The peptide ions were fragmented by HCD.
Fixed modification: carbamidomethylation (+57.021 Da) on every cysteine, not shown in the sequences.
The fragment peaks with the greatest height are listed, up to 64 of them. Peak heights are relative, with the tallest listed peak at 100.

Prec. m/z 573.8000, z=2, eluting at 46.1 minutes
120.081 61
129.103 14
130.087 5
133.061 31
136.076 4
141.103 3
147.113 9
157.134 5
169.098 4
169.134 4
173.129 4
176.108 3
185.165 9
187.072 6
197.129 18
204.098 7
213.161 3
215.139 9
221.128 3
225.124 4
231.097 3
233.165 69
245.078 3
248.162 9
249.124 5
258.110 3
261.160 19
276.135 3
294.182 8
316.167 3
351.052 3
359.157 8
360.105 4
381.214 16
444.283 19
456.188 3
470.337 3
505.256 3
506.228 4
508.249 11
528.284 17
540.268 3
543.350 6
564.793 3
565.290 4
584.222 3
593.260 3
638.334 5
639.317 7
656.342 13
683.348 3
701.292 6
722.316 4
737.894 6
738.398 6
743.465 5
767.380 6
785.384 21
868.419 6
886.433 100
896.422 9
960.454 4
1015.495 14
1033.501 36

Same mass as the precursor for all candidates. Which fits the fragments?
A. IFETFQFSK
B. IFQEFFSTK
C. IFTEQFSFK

Best fit: C
Ion matches (b and y): 6 for A, 5 for B and 9 for C.

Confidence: strong
Ion assignments: immonium F (120.081) | y1-18 (129.103) | y1-17 (130.087) | y1 (147.113) | int FT-28 (221.128) | int TE (231.097) | a2 (233.165) | int FT (249.124) | int EQ (258.110) | b2 (261.160) | int QF (276.135) | y2 (294.182) | int TEQ (359.157) | y3 (381.214) | int FTEQ (506.228) | y8-18^2+ (508.249) | y4 (528.284) | precursor-18^2+ (564.793) | precursor-18^2+ iso1 (565.290) | y5-18 (638.334) | y5-17 (639.317) | y5 (656.342) | y6-18 (767.380) | y6 (785.384) | y7-18 (868.419) | y7 (886.433) | y8-18 (1015.495) | y8 (1033.501)